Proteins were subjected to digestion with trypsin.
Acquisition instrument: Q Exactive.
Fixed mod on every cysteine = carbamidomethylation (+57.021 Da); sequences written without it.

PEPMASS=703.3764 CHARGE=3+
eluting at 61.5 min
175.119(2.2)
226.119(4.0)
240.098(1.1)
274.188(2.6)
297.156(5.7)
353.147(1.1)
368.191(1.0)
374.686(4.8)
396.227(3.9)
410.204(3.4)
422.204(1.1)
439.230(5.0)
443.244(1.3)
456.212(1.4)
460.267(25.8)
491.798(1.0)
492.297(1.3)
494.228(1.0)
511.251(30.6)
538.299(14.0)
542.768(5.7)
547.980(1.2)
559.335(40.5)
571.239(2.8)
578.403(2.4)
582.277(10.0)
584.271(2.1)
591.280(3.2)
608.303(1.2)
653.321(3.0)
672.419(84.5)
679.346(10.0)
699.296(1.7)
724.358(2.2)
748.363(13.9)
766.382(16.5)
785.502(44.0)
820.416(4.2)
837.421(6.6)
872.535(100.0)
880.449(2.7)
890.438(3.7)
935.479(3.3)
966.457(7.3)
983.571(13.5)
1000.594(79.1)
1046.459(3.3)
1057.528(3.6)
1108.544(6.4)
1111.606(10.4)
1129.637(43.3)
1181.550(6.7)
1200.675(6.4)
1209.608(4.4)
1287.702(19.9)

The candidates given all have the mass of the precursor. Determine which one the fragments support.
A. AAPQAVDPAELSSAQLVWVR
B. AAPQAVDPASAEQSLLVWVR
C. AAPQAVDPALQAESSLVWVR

B
How many b and y ions does each candidate match? 10 for A, 15 for B and 10 for C.

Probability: 99%
Fragment matches:
- 872.535: y7
- 672.419: y5
- 1000.594: y8
- 785.502: y6
- 1129.637: y9
- 559.335: y4
- 511.251: int(PQAVD)
- 460.267: y3
- 1287.702: y11
- 538.299: b6
- 983.571: y8-NH3
- 1200.675: y10
- 297.156: int(APQ)
- 439.230: b5
- 226.119: int(PQ)
- 396.227: int(PQAV)
- 890.438: b10-H2O
- 653.321: b7
- 274.188: y2
- 175.119: y1
- 584.271: int(PASAEQ)
- 456.212: int(PASAE)
- 443.244: y3-NH3
- 608.303: int(PQAVDP)
- 422.204: b5-NH3
- 491.798: y8-H2O^2
- 368.191: b4